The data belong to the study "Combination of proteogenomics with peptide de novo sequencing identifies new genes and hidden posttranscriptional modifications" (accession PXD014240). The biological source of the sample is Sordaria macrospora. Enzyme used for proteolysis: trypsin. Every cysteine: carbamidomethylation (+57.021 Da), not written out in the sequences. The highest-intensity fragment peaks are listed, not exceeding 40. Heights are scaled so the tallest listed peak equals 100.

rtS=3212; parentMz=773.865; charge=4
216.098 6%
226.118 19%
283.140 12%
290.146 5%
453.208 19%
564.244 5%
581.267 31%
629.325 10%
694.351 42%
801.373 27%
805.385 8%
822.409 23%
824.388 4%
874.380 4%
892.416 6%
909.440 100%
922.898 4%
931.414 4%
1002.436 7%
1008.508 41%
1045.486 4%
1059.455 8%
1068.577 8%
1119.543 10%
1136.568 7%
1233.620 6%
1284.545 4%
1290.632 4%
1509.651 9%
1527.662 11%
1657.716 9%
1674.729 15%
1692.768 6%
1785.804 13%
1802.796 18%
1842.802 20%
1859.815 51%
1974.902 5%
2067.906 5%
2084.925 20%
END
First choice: ASENKVGDPFHDETFQGPQVSQLQYDR, 99%
Modified residues: none; Cleavages seen: 15 of 26; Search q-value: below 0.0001; Protein: Aldehyde dehydrogenase (SMACR_08869, A0A8S8ZEQ2); Position in protein: 324-350; Species: Sordaria macrospora; Neutral mass: 3091.431 Da; Order not shown by the fragments: A1-V6, G7-D8, P9-F10, H11-T14, D26-R27
Assigned peaks: 216.098 -> internal SQ, 226.118 -> internal PQ, 283.140 -> internal QGP, 290.146 -> y2, 453.208 -> y3, 564.244 -> y4-17, 581.267 -> y4, 629.325 -> b6, 694.351 -> y5, 801.373 -> b8, 805.385 -> y6-17, 822.409 -> y6, 892.416 -> y7-17, 909.440 -> y7, 1008.508 -> y8, 1045.486 -> b10, 1119.543 -> y9-17, 1136.568 -> y9, 1233.620 -> y10, 1290.632 -> y11, 1509.651 -> b14-18, 1527.662 -> b14, 1657.716 -> b15-17, 1674.729 -> b15, 1802.796 -> b16, 1842.802 -> b17-17, 1859.815 -> b17, 2067.906 -> b19-17, 2084.925 -> b19